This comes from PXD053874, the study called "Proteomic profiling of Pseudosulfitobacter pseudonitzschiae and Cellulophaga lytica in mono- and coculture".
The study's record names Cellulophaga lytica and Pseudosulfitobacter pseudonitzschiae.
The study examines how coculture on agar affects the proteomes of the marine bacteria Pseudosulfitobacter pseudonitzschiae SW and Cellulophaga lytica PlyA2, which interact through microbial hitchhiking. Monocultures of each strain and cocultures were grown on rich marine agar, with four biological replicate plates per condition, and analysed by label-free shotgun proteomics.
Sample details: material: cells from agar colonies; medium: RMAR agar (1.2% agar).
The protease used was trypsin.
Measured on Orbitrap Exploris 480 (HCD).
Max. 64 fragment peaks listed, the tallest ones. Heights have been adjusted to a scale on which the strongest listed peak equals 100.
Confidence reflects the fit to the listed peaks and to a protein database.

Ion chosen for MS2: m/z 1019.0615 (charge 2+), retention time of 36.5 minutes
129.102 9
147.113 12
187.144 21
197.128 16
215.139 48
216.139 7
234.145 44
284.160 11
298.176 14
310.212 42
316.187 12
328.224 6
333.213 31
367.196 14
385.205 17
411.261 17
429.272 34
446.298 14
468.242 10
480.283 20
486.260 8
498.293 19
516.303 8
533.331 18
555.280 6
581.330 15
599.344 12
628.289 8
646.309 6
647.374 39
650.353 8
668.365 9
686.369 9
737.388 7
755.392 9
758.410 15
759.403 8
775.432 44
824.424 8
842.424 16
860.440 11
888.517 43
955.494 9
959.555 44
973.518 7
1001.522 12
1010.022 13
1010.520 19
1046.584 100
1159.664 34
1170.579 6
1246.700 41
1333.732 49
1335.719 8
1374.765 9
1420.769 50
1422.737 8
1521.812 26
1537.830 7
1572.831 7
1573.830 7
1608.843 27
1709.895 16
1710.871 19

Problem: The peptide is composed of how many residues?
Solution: Peptide length = 20 residues.

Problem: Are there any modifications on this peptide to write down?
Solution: Negative.

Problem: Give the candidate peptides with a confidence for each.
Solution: LTITSTSSSLSALQNSLVSK (99%)

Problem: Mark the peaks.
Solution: y1-18 129.102, y1 147.113, a2 187.144, b2-18 197.128, b2 215.139, y2 234.145, b3-18 310.212, y3-17 316.187, b3 328.224, y3 333.213, b4-18 411.261, b4 429.272, y4 446.298, b5-18 498.293, b5 516.303, y5 533.331, b6-18 599.344, y6 647.374, b7-18 686.369, y7-17 758.410, y7 775.432, b9-18 860.440, y8 888.517, y9 959.555, b10-18 973.518, y10 1046.584, y11 1159.664, y12 1246.700, y13 1333.732, y14 1420.769, y15 1521.812, y16 1608.843, y17 1709.895

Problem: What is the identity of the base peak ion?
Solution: m/z 1046.584 is assigned as y10, that is, the last 10 residues (SALQNSLVSK), charge 1+.

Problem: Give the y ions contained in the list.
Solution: y1, y2, y3, y4, y5, y6, y7, y8, y9, y10, y11, y12, y13, y14, y15, y16 and y17.

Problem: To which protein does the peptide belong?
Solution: Uncharacterized protein (Celly_2765, F0RB05, Cellulophaga lytica), residues 185 to 204.

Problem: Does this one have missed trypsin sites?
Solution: None present.